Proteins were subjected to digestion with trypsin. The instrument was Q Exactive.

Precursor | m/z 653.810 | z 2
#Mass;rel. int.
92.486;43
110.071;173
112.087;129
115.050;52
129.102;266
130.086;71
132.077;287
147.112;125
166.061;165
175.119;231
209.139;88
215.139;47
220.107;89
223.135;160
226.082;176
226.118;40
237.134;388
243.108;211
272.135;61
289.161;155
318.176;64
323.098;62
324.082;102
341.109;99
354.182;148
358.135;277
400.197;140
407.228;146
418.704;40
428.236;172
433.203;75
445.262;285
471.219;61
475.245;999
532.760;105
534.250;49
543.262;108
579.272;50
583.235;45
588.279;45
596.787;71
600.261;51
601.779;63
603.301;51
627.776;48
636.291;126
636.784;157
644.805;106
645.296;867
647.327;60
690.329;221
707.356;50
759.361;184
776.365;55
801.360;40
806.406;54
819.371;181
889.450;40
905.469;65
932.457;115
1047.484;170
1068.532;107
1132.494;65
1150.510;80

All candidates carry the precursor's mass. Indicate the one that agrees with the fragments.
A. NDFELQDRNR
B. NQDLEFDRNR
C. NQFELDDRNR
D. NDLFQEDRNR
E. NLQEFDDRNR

Option: B; peptide: NQDLEFDRNR.

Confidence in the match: 0.99
Peak assignments:
Imm-R-NH3	112.087
y1	175.119
b2-NH3	226.082
b2	243.108
y2-NH3	272.135
y2	289.161
b3-NH3	341.109
y5²⁺	354.182
b3	358.135
y6²⁺	418.704
y3-NH3	428.236
y3	445.262
b4	471.219
y7²⁺	475.245
y8²⁺	532.760
y4-NH3	543.262
b5-NH3	583.235
y9-NH3²⁺	588.279
y9²⁺	596.787
b5	600.261
precursor-H2O²⁺	644.805
precursor-NH3²⁺	645.296
y5-NH3	690.329
y5	707.356
y6-NH3	819.371
y7-NH3	932.457
y8-NH3	1047.484
b9	1132.494